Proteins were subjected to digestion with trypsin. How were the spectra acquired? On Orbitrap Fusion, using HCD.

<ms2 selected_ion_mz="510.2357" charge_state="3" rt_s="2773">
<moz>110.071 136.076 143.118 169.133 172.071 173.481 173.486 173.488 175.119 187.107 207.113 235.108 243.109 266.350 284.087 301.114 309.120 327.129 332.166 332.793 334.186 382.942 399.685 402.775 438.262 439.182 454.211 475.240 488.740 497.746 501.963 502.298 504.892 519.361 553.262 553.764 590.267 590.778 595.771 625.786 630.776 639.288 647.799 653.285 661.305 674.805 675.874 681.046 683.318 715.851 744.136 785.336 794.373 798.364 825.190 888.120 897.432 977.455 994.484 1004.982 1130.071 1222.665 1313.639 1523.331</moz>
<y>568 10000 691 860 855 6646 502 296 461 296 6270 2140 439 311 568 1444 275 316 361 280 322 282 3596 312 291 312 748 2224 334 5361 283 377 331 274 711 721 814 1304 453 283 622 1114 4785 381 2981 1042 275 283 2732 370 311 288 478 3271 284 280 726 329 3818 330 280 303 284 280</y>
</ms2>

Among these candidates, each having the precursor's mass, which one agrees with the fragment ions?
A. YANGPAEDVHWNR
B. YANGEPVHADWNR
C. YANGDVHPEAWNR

Selected: B, YANGEPVHADWNR. Matched b and y ions per candidate: 6 for A, 13 for B and 6 for C.

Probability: 0.99
Peak annotations:
  110.071 immonium H
  136.076 immonium Y
  172.071 int. NG
  175.119 y1
  207.113 a2
  235.108 b2
  243.109 int. ANG
  301.114 int. NGE
  334.186 int. PVH
  399.685 y6^2+
  475.240 y3
  488.740 y8-18^2+
  497.746 y8^2+
  553.262 y9-18^2+
  553.764 y9-18^2+ isotope
  590.267 y4
  590.778 y10^2+
  639.288 y11-17^2+
  647.799 y11^2+
  661.305 y5
  674.805 y12-17^2+
  683.318 y12^2+
  798.364 y6
  897.432 y7
  977.455 y8-17
  994.484 y8